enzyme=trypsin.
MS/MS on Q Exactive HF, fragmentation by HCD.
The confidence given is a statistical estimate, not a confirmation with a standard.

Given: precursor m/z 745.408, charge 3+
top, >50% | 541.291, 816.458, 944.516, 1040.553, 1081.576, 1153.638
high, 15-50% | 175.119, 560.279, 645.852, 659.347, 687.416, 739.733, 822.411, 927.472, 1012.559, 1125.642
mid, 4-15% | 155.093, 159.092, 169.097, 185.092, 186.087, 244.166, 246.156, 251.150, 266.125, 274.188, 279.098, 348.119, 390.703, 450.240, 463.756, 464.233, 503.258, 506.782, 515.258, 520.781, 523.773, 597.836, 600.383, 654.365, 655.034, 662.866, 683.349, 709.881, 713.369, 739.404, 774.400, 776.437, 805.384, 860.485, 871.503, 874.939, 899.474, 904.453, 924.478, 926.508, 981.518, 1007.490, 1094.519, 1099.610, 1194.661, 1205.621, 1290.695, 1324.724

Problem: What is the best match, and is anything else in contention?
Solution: {"AAESRPAPFLIHQESNVIVR": "secure"}

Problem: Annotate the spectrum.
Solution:
- y8, 944.516
- b11, 1153.638
- y9, 1081.576
- b10, 1040.553
- y9^2+, 541.291
- y7, 816.458
- b9, 927.472
- a11, 1125.642
- prec-NH3^3+, 739.733
- y1, 175.119
- y6, 687.416
- a10, 1012.559
- b12^2+, 645.852
- b13^2+, 709.881
- y10, 1194.661
- b17^2+, 924.478
- y17^3+, 655.034
- b7, 683.349
- internal HQ, 266.125
- b5, 515.258
- b10^2+, 520.781
- y8-H2O, 926.508
- b16^2+, 874.939
- b8^2+, 390.703
- y15^2+, 860.485
- b12, 1290.695
- b14^2+, 774.400
- y10^2+, 597.836
- y5, 600.383
- y2, 274.188
- y13^2+, 776.437
- a9, 899.474
- b9^2+, 464.233
- internal IH, 251.150
- internal PA, 169.097
- y8-H2O^2+, 463.756
- prec-H2O^3+, 739.404